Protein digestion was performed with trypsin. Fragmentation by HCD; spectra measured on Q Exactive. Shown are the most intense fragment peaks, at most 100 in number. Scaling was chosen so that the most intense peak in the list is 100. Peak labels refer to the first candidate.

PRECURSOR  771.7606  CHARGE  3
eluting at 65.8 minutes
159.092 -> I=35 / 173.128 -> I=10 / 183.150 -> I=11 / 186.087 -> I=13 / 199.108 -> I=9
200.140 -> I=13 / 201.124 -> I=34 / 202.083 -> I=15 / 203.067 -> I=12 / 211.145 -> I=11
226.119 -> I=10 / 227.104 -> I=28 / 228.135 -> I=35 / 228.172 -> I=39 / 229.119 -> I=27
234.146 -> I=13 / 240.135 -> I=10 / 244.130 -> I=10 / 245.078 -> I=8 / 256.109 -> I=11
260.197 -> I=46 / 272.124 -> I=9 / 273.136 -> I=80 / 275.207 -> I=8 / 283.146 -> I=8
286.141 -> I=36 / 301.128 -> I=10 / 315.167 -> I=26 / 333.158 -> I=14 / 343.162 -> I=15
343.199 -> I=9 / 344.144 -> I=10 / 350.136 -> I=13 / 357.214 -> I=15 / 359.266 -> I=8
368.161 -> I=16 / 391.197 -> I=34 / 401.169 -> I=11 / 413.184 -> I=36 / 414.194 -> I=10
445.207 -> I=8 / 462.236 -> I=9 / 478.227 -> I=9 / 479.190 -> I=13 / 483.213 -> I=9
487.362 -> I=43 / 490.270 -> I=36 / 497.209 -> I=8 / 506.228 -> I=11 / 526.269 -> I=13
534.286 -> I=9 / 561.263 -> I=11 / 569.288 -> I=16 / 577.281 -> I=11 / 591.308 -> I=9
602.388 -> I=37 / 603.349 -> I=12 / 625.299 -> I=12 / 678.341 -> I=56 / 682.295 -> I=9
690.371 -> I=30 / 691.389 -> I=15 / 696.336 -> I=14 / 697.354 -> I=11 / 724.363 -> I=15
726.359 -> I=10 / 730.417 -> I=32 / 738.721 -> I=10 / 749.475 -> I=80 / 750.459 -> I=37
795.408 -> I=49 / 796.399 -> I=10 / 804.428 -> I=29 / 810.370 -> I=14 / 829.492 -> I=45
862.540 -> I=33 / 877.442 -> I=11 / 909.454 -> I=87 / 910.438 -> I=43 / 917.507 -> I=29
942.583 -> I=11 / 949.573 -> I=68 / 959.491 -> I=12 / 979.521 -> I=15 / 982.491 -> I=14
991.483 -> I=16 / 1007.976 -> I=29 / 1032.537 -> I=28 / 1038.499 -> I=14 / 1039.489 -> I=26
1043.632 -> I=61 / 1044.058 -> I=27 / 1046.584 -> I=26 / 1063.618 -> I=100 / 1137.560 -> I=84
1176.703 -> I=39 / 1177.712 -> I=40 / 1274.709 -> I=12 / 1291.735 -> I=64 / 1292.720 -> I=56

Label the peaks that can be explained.
260.197	y2
359.266	y3
487.362	y4
602.388	y5
862.540	y7
949.573	y8
1063.618	y9
1176.703	y10
1291.735	y11
228.172	b2
357.214	b3
724.363	b6
795.408	b7
909.454	b8
1137.560	b10
569.288	b10++
726.359	b13++
1046.584	y9-NH3
1274.709	y11-NH3
211.145	b2-NH3
199.108	b4-NH3++
315.167	int. KEG
333.158	int. FAN
343.162	int. NID
343.199	int. DKV
350.136	int. EGY
368.161	int. GYF
391.197	int. FDK
462.236	int. NSLF
478.227	int. KEGY
490.270	int. FDKV
1177.712	y10 isotope

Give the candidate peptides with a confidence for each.
#1 VKEGYFANIDINSLFDKVIK (high)

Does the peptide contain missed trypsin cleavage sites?
Missed after K2 and K17; count 2.

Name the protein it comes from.
PH domain-containing protein DDB_G0275795 (DDB_G0275795, Q1ZXL0), residues 770 to 789.